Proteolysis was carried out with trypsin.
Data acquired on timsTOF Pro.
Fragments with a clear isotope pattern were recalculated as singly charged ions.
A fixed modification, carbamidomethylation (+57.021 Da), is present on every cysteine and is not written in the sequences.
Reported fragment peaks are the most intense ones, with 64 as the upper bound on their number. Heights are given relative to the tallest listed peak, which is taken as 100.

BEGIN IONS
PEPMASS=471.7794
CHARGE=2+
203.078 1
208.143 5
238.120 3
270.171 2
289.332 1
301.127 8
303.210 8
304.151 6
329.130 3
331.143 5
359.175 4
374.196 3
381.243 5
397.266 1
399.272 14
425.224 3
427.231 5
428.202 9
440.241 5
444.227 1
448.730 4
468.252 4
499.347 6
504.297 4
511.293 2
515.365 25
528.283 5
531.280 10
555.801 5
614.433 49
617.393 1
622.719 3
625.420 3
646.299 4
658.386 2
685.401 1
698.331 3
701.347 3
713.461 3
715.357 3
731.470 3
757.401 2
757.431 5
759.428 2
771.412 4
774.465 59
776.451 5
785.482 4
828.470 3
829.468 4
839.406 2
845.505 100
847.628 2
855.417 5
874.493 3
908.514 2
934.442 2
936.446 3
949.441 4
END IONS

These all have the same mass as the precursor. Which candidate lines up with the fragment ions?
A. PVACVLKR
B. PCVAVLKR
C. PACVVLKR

Best fit: C
Per candidate, the matched b and y ions number 4 for A, 4 for B and 7 for C.

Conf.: 98%
Matched peaks:
301.127  a3
303.210  y2
329.130  b3
331.143  internal-ACV
359.175  internal-CVV
399.272  y3-NH3
428.202  b4
515.365  y4
614.433  y5
757.431  y6-NH3
774.465  y6
828.470  y7-NH3
845.505  y7